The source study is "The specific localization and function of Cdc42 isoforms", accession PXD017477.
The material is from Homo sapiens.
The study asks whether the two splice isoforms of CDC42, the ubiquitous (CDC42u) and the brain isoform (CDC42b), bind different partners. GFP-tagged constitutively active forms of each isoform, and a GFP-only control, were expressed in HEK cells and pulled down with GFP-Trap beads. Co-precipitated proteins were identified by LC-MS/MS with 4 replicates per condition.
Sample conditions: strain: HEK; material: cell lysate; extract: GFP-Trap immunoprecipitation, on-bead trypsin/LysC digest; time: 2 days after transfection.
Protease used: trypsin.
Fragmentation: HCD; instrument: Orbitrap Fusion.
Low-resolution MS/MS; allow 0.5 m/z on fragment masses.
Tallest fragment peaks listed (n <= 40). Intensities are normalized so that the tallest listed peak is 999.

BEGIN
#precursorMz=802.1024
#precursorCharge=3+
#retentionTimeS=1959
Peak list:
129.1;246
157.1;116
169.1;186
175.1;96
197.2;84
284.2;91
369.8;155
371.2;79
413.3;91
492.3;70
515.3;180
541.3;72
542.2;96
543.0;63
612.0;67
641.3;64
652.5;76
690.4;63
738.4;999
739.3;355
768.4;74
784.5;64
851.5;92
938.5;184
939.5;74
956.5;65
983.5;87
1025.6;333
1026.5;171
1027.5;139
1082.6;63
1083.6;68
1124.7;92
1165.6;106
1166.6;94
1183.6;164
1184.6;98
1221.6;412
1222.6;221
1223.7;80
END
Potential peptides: {"GVAGLRDGKEVTPVSSIPVETHR": "99%"}
Mods: none; Molecular formula: C103H174N32O34; Theoretical neutral mass: 2403.2870 Da; Precursor mass error: -0.7 ppm; Intensity explained: 76%; Bond coverage: 10 of 22; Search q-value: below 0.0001; Source protein: Endoplasmic reticulum transmembrane helix translocase (ATP13A1, Q9HD20); Location: 547-569; Organism: Homo sapiens; Precursor neutral mass: 2403.285 Da
Fragment assignments: 129.1 -> a2, 157.1 -> b2 or y1-H2O, 175.1 -> y1, 369.8 -> y6(2+), 413.3 -> y3, 492.3 -> b10(2+), 542.2 -> y4, 652.5 -> b7-NH3, 690.4 -> b14(2+), 738.4 -> y6, 739.3 -> y6 13C, 768.4 -> b16-H2O(2+), 851.5 -> y7, 938.5 -> y8, 939.5 -> y8 13C, 983.5 -> b10, 1025.6 -> y9, 1026.5 -> y9 13C, 1082.6 -> b11, 1124.7 -> y10 or y21(2+), 1165.6 -> b12-H2O or y22-NH3(2+), 1183.6 -> b12, 1184.6 -> b12 13C, 1221.6 -> y11, 1222.6 -> y11 13C